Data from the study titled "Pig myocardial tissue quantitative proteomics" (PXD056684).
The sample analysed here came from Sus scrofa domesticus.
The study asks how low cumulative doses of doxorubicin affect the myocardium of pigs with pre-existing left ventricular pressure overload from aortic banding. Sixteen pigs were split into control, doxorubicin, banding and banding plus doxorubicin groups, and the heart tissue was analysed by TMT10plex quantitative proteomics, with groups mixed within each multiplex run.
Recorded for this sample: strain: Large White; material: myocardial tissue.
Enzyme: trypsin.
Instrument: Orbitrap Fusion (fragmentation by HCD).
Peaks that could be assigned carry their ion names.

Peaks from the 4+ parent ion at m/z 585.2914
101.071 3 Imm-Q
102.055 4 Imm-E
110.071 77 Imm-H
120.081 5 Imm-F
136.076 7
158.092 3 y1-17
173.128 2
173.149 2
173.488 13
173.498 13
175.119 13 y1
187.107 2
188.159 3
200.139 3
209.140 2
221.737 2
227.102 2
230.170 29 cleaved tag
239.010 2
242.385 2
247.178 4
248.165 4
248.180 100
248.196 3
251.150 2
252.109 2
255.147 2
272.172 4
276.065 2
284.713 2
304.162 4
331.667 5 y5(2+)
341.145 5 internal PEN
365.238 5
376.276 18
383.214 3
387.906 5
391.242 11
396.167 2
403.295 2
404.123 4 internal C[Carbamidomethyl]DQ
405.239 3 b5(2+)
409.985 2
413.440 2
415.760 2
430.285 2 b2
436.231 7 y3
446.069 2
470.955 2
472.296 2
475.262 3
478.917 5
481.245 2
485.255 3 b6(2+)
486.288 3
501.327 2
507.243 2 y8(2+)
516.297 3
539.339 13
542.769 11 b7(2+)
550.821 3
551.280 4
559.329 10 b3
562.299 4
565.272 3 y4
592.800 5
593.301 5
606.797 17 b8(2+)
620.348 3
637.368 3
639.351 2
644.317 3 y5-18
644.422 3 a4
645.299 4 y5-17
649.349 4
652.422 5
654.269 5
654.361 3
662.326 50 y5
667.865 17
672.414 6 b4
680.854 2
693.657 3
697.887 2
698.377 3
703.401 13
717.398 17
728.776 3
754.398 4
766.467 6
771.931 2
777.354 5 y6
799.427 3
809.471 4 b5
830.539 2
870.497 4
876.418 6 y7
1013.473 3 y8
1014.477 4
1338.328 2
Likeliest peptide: [TMT6plex]-LSELHC[Carbamidomethyl]DQLHVDPENFR - 99%
Chemical formula: C98[13C]4H157N28[15N]O32S | Theoretical neutral mass: 2337.1375 Da | Backbone bonds with an ion: 14 of 16 | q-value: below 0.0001 | Order taken from the database: L1-S2, N15-F16